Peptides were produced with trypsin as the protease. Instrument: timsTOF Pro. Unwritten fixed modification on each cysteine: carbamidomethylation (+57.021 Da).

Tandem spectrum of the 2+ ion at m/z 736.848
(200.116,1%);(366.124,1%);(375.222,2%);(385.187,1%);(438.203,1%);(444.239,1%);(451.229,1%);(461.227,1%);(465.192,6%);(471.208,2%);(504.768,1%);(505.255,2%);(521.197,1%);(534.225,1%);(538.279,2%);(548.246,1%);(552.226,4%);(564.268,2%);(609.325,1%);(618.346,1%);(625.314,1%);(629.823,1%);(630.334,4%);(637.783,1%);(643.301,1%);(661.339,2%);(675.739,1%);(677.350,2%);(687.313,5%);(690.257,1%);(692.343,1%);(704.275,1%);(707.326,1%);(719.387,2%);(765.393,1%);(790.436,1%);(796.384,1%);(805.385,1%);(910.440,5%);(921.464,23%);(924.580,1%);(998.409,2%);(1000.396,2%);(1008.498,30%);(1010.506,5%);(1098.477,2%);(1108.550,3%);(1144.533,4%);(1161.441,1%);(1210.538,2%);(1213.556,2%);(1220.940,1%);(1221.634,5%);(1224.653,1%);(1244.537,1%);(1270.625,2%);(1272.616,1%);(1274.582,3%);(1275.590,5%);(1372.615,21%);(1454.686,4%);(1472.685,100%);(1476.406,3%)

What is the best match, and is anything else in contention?
SDYVSPSQAYIDK
Certainty: confident

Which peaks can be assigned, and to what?
b3 at 366.12; y3 at 375.22; b4 at 465.19; b5-H2O at 534.23; y4 at 538.28; b5 at 552.23; y5 at 609.33; y8 at 921.46; y9 at 1008.50; b10 at 1098.48; y11 at 1270.63; prec at 1472.69

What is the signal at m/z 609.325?
m/z: 609.325 | Ion: y5 | Description: the last 5 residues (AYIDK), charge 1+

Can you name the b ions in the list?
b3, b4, b5 and b10.

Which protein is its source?
Chromatin modification-related protein EAF3 (PDIGIT_LOCUS1552, A0A9W4XE91), residues 307 to 319.